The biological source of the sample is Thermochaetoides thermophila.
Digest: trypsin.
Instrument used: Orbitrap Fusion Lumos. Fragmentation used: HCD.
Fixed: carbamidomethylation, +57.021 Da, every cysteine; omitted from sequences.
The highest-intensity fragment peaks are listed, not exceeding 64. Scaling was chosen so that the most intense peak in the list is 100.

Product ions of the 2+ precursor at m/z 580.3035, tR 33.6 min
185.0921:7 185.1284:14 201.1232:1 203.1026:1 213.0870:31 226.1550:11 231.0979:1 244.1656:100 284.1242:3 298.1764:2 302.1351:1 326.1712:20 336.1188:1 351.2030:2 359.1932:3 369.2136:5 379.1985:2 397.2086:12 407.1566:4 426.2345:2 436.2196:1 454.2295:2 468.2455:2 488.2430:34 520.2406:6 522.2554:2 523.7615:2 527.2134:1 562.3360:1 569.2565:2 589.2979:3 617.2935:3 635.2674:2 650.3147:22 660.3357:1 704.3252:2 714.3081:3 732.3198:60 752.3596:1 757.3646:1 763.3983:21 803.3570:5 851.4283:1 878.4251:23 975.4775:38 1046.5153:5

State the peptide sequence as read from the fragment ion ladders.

From precursor m/z 580.3035 and charge 2+, the neutral mass comes to 1158.592 Da.

The y series goes from the C-terminus, and its starting value is water plus a proton (19.018):
y2 244.1656: +225.1478 = perhaps K + P (order unknown)
y3 359.1932: +115.0276 = D
y4 522.2554: +163.0622 = Y
y ion 650.3147: +128.0593 = perhaps Q, or A + G (order unknown)
y ion 763.3983: +113.0836 = L/I
y ion 878.4251: +115.0268 = D
y ion 975.4775: +97.0524 = P
y ion 1046.5153: +71.0378 = A
Gap from the last y ion to MH+: 113.08 = L/I

b series, N-terminal residue first, counted from a proton (1.007):
b2 185.1284: +184.1211 = perhaps A + L/I (order unknown)
b4 397.2086: +212.0802 = perhaps D + P (order unknown)

These singly charged ions give only part of the sequence: LAPDL[gap 128.0593]YD[gap 225.1478]. Any L could be I.

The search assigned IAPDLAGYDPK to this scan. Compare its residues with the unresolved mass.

Gap 128.0593 -> AG (128.059)
Gap 225.1478 -> PK (225.148)
Total: 1158.592 Da calculated, 1158.592 Da from the precursor.

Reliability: 0.99
Peak labels:
internal-PD-CO: 185.09
b2+: 185.13
internal-PD: 213.09
y2-H2O+: 226.16
y2+: 244.17
internal-APD: 284.12
internal-PDL: 326.17
internal-GYD: 336.12
y3+: 359.19
a4+: 369.21
b4-H2O+: 379.20
b4+: 397.21
internal-AGYD: 407.16
internal-PDLAG: 454.23
y9++: 488.24
y4+: 522.26
y10++: 523.76
internal-PDLAGY: 617.29
y6+: 650.31
y7+: 763.40
y8+: 878.43
y9+: 975.48
y10+: 1046.52